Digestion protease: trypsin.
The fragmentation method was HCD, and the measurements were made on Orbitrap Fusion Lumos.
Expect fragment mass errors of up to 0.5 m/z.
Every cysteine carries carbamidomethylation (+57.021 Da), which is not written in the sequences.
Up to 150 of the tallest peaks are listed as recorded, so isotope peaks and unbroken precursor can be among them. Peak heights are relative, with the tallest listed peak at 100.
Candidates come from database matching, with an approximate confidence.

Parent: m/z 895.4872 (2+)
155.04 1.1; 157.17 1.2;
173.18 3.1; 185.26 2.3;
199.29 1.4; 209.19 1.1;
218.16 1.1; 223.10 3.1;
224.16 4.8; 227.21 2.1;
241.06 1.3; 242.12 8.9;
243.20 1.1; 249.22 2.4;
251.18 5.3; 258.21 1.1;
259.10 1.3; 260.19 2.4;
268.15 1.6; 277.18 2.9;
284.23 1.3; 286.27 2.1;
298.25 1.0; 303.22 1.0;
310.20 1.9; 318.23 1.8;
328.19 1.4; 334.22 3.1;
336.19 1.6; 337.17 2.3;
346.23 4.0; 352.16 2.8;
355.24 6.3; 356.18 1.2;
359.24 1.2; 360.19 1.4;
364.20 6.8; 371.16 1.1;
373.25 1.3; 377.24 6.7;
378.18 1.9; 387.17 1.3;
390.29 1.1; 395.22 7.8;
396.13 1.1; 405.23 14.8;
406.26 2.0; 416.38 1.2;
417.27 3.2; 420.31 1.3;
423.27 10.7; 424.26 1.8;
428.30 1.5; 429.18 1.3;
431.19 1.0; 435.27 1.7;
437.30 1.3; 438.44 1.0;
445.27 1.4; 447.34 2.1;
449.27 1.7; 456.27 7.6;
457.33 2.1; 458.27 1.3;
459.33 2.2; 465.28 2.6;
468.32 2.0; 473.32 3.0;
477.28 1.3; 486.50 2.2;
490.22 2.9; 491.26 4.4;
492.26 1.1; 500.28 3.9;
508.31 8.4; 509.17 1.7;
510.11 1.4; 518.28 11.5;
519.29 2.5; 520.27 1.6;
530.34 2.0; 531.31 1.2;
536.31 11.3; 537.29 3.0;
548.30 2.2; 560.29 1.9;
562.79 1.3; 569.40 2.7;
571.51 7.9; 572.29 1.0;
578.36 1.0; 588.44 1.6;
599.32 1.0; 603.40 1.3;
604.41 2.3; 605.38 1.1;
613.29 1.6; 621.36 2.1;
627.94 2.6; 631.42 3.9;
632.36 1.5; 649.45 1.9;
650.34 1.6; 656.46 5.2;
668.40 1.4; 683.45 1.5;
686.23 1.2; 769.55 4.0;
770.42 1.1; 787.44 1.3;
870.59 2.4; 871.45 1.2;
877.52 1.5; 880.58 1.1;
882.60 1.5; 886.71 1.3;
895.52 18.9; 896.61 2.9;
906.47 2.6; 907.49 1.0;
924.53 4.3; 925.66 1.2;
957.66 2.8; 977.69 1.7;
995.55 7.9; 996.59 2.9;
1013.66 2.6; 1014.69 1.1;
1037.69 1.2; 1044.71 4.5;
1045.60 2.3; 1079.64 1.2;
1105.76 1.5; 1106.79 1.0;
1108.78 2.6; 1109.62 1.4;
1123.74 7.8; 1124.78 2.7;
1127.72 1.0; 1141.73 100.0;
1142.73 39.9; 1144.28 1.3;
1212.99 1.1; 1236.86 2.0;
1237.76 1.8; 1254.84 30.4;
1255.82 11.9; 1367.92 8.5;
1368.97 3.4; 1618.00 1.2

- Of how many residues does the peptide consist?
  17 residues in total.

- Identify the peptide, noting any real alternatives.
  1) ATSYILPSSTLSLTHAK [confident, 99%]

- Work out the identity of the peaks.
  * 355.24 = y_3
* 456.27 = y_4
* 569.40 = y_5
* 656.46 = y_6
* 769.55 = y_7
* 870.59 = y_8
* 957.66 = y_9
* 1044.71 = y_10
* 1141.73 = y_11
* 571.51 = y_11++
* 1254.84 = y_12
* 627.94 = y_12++
* 1367.92 = y_13
* 173.18 = b_2
* 260.19 = b_3
* 423.27 = b_4
* 536.31 = b_5
* 337.17 = y_3-H2O
* 1123.74 = y_11-H2O
* 1236.86 = y_12-H2O
* 242.12 = b_3-H2O
* 405.23 = b_4-H2O
* 518.28 = b_5-H2O
* 631.42 = b_6-H2O
* 395.22 = a_4
* 508.31 = a_5
* 621.36 = a_6
* 356.18 = y_3 isotope
* 424.26 = b_4 isotope
* 457.33 = y_4 isotope
* 537.29 = b_5 isotope
* 632.36 = b_6-H2O isotope
* 770.42 = y_7 isotope
* 871.45 = y_8 isotope
* 1045.60 = y_10 isotope
* 1124.78 = y_11-H2O isotope
* 1142.73 = y_11 isotope
* 1255.82 = y_12 isotope
* 1368.97 = y_13 isotope

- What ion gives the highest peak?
  m/z 1141.73: y_11, the last 11 residues (PSSTLSLTHAK), charge 1+.